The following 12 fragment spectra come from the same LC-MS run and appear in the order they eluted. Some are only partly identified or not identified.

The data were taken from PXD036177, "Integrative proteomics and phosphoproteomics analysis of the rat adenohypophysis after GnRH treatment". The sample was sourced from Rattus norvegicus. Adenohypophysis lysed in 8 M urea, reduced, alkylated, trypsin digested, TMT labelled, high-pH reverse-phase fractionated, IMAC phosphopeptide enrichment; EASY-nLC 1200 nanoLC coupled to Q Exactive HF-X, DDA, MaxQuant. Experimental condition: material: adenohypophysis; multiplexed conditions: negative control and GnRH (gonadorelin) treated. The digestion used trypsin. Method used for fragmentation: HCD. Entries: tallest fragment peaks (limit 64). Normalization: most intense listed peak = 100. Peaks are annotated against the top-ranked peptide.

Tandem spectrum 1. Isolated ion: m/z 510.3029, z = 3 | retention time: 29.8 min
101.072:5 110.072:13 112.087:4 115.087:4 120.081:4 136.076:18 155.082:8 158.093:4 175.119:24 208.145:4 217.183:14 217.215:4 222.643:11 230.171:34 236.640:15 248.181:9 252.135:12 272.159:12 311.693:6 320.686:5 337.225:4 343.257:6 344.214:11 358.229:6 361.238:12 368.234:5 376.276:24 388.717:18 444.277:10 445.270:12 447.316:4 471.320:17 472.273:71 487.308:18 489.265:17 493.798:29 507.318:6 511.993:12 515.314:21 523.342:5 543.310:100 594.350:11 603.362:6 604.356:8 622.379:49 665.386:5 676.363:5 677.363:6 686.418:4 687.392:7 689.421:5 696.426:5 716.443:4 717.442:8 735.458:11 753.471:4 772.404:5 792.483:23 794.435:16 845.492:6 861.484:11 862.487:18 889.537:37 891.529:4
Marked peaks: y1 at 376.276, y3 at 622.379, y3^2+ at 311.693, y4 at 735.458, y4^2+ at 368.234, y5 at 792.483, y6 at 889.537, y6^2+ at 445.270, y7^2+ at 493.798, b1 at 344.214, b2 at 472.273, b3 at 543.310, b6 at 794.435, a2 at 444.277, a3 at 515.314, int PG at 155.082, int PPG at 252.135, Imm-Q at 101.072, Imm-Y at 136.076, whole tag at 230.171
Ranking:
  [TMT6plex]-NQAPPGLYT[Dehydrated]K[TMT6plex] [0.90]

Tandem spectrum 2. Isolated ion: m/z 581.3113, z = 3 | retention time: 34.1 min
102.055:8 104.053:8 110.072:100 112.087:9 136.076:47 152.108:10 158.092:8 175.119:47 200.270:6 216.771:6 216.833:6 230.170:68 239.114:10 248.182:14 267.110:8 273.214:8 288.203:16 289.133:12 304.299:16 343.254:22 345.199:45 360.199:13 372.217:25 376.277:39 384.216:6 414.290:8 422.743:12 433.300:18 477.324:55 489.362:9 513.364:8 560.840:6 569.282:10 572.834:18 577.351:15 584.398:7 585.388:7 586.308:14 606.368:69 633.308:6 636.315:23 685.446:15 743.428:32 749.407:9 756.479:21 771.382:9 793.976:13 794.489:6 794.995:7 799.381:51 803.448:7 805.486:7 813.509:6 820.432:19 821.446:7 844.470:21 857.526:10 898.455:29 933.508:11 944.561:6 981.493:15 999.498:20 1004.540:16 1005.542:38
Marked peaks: y1 at 376.277, y2 at 477.324, y3 at 606.368, y4 at 743.428, y4^2+ at 372.217, y5 at 844.470, y5^2+ at 422.743, b1 at 345.199, b4 at 636.315, b5 at 799.381, b6 at 898.455, b7 at 999.498, b9^2+ at 633.308, b7-H2O at 981.493, int TH at 239.114, int HE at 267.110, Imm-E at 102.055, Imm-H at 110.072, Imm-Y at 136.076, whole tag at 230.170
Ranking:
  [TMT6plex]-N[Deamidated]FGSYVTHETK[TMT6plex] [0.99]

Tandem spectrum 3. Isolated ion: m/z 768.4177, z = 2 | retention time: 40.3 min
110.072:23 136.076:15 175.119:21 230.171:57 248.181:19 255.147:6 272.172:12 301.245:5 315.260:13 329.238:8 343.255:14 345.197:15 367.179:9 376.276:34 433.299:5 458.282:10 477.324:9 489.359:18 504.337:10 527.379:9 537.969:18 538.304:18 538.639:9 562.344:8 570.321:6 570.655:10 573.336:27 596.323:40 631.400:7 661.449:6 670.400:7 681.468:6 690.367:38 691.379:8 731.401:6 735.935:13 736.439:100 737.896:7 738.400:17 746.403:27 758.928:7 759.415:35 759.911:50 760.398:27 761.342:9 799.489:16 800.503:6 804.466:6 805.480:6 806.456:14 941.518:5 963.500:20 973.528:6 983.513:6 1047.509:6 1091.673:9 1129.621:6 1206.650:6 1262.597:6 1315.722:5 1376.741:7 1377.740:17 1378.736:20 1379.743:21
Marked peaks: none made
Ranking: no reliable match

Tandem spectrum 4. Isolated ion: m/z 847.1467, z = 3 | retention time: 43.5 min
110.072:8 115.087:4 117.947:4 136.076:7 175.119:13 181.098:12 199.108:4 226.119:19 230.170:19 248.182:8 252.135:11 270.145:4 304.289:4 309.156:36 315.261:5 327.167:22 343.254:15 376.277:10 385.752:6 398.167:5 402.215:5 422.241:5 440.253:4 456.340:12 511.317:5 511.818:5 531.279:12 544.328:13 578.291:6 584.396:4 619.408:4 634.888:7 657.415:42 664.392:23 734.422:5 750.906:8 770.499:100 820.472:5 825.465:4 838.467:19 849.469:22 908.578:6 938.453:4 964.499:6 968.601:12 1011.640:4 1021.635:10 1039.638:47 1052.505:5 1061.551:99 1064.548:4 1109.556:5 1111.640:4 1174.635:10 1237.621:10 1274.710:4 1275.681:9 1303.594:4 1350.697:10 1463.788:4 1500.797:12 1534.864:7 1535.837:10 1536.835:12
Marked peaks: y1 at 175.119, y6 at 664.392, y8 at 849.469, y9 at 964.499, y10 at 1061.551, y10^2+ at 531.279, y11 at 1174.635, y12 at 1275.681, y14 at 1500.797, y14^2+ at 750.906, b3 at 544.328, b4 at 657.415, b5 at 770.499, b7 at 968.601, b8 at 1039.638, b8-H2O at 1021.635, a8 at 1011.640, int PT-H2O at 181.098, int PT at 199.108, int PQ at 226.119, int PTA-H2O at 252.135, int PTA at 270.145, int PQT-H2O at 309.156, int PQT at 327.167, int PDGQ at 398.167, int PQTL at 440.253, Imm-H at 110.072, whole tag at 230.170
Ranking:
  [TMT6plex]-SVQLLPTAPQTLPDGQPAHLAR [0.99]

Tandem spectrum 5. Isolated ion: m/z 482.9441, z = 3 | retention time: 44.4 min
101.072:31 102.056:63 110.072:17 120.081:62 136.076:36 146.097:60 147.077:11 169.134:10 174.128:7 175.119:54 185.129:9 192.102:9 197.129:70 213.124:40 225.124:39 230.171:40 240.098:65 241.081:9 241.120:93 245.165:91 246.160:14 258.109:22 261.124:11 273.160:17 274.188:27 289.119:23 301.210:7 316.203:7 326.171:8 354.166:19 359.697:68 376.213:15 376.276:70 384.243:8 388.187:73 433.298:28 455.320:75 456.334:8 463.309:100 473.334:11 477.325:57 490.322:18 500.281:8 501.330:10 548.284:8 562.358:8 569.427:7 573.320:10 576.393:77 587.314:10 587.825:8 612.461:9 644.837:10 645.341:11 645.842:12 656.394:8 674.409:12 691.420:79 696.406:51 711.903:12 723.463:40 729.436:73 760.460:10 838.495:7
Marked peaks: none made
Ranking: no reliable match

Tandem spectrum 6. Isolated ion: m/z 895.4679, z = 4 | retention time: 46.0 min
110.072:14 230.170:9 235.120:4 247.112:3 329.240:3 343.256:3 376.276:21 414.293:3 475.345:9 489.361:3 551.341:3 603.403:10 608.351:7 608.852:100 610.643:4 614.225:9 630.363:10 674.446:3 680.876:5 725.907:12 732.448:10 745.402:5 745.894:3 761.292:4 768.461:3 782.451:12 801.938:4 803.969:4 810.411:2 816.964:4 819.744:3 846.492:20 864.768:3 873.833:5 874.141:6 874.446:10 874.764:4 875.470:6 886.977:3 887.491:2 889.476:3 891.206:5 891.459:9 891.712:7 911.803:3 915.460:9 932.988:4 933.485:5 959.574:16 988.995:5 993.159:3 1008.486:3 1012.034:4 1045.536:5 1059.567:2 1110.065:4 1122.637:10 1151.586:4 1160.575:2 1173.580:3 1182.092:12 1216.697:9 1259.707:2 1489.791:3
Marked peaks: y1 at 376.276, y2 at 475.345, y3 at 603.403, y4 at 732.448, y5 at 846.492, y6 at 959.574, y7 at 1122.637, y8 at 1259.707, y9^2+ at 680.876, y10 at 1489.791, y10^2+ at 745.402, y11^2+ at 801.938, y12^2+ at 875.470, y13^2+ at 932.988, y14^2+ at 1008.486, y17^2+ at 1182.092, b1 at 343.256, b2 at 414.293, b4 at 630.363, b6^2+ at 551.341, b7 at 1216.697, b7^2+ at 608.852, b9^2+ at 725.907, b10^2+ at 782.451, b12^2+ at 915.460, b12^3+ at 610.643, b13^2+ at 988.995, b14^2+ at 1045.536, b15^2+ at 1110.065, b16^2+ at 1160.575, b17^3+ at 819.744, b19^3+ at 911.803, y17-NH3^2+ at 1173.580, b16-H2O^2+ at 1151.586, parent-NH3^4+ at 891.206, int PH at 235.120, int PHLC[Trioxidation]D at 614.225, int PHLC[Trioxidation]DF at 761.292, Imm-H at 110.072, whole tag at 230.170, parent-NH3^4+ isotope at 891.459, parent-NH3^4+ 2nd isotope at 891.712, y13^2+ isotope at 933.485
Ranking:
  [TMT6plex]-LATDK[TMT6plex]NDPHLC[Trioxidation]DFIETHYLNEQVK[TMT6plex] [0.90]

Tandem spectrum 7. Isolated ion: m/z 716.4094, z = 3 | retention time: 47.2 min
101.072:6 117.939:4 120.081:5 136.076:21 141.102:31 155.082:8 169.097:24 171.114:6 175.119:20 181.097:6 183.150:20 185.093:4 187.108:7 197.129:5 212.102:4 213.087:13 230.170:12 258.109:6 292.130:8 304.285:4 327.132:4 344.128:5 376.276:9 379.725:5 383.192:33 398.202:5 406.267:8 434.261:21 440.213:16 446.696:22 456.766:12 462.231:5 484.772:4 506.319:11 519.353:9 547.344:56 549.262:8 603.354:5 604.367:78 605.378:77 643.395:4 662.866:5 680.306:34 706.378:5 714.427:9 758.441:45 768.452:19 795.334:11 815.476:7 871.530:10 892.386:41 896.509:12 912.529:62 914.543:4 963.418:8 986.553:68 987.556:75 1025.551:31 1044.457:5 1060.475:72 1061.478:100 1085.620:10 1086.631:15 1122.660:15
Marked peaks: y1 at 175.119, y5 at 643.395, y6 at 714.427, y7 at 815.476, y8 at 912.529, y8^2+ at 456.766, y10 at 1122.660, b2 at 506.319, b4 at 768.452, b5 at 896.509, b6 at 1025.551, int PTAQ at 398.202, Imm-Q at 101.072, Imm-Y at 136.076, whole tag at 230.170
Ranking:
  [TMT6plex]-YLVYQEPIPTAQLVQR [0.99]

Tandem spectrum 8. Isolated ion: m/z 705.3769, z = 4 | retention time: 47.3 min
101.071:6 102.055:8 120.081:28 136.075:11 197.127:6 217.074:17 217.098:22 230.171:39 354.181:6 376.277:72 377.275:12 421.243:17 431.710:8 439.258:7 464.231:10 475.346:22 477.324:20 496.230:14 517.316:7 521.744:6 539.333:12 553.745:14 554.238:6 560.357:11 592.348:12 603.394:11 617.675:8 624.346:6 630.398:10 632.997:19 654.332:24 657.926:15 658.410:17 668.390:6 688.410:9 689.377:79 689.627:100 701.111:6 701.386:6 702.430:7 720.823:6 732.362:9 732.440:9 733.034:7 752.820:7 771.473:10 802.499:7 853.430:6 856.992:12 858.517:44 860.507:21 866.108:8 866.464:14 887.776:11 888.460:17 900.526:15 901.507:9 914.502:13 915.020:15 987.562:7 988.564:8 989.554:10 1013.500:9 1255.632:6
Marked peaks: y1 at 376.277, y2 at 477.324, y5^2+ at 431.710, y6^2+ at 496.230, y7^2+ at 553.745, y10^2+ at 752.820, y12^3+ at 654.332, b3 at 517.316, b4 at 630.398, b6 at 858.517, b8^2+ at 657.926, b11^2+ at 856.992, b12^2+ at 914.502, y3-CH4SO at 560.357, y6-CH4SO^2+ at 464.231, y7-CH4SO^2+ at 521.744, y10-CH4SO^2+ at 720.823, parent-CH4SO^4+ at 689.377, parent-NH3^4+ at 701.111, Imm-E at 102.055, whole tag at 230.171, parent-CH4SO^4+ isotope at 689.627
Ranking:
  [TMT6plex]-SSILLDVK[TMT6plex]PWDDETDM[Oxidation]TK[TMT6plex], carrying a sodium ion in place of a proton (+21.982 Da) at an undetermined site [0.90]

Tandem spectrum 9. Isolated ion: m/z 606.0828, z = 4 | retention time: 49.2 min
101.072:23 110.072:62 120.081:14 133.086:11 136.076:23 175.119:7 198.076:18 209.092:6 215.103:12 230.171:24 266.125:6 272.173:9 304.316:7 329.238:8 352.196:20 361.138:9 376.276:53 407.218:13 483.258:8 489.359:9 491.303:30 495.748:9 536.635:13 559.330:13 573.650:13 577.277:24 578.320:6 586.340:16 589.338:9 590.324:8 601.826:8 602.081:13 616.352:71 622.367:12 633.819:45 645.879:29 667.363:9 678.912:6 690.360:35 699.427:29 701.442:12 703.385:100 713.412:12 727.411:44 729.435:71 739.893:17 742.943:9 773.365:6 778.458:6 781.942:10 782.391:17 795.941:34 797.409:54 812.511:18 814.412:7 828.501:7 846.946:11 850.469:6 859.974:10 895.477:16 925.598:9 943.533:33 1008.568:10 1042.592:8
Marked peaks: none made
Ranking: no reliable match

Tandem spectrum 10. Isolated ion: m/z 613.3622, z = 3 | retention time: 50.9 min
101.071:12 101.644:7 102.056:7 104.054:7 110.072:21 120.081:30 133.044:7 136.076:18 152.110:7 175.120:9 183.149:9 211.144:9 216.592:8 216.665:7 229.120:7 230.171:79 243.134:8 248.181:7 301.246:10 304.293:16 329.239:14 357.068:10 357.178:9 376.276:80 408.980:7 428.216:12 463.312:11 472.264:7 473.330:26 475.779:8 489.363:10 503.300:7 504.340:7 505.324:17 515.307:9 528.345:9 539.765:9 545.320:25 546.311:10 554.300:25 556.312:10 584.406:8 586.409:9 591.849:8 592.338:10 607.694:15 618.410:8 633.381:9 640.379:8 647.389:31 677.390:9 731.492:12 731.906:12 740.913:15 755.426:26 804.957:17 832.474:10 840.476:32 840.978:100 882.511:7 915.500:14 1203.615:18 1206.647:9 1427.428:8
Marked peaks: y1 at 376.276, y2 at 505.324, y3 at 618.410, y4 at 731.492, y5 at 882.511, y9^2+ at 647.389, y11^2+ at 755.426, b1 at 329.239, b3 at 545.320, a1 at 301.246, parent-NH3^3+ at 607.694, int EQGL at 428.216, Imm-Q at 101.071, Imm-E at 102.056, whole tag at 230.171
Ranking:
  [TMT6plex]-VSEQGLIEILEK[TMT6plex], carrying a sodium ion in place of a proton (+21.982 Da) at an undetermined site [0.90]

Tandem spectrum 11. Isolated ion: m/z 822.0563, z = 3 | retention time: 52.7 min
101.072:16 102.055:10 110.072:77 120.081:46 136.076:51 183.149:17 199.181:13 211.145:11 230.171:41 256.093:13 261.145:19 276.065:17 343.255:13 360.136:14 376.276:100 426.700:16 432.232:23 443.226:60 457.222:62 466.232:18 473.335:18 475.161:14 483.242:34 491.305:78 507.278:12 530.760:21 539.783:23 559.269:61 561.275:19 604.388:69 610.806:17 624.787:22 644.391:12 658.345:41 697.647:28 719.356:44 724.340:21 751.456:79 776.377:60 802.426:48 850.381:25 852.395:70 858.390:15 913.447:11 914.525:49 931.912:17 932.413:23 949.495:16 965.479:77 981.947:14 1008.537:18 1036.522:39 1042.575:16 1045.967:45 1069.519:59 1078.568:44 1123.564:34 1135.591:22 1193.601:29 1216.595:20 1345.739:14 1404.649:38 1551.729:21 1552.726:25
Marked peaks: none made
Ranking: no reliable match

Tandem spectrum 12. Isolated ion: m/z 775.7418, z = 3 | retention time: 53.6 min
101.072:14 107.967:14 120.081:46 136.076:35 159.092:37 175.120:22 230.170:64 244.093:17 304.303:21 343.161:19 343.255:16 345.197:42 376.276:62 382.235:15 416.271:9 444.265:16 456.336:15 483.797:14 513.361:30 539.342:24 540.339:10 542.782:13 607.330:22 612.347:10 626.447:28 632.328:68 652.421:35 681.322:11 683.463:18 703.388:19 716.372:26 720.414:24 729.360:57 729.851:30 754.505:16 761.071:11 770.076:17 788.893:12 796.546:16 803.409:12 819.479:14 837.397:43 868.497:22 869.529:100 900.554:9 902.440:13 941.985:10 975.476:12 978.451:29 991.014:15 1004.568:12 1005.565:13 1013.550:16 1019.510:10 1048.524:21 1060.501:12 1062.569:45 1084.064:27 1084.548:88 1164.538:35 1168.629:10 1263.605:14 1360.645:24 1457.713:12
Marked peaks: none made
Ranking: no reliable match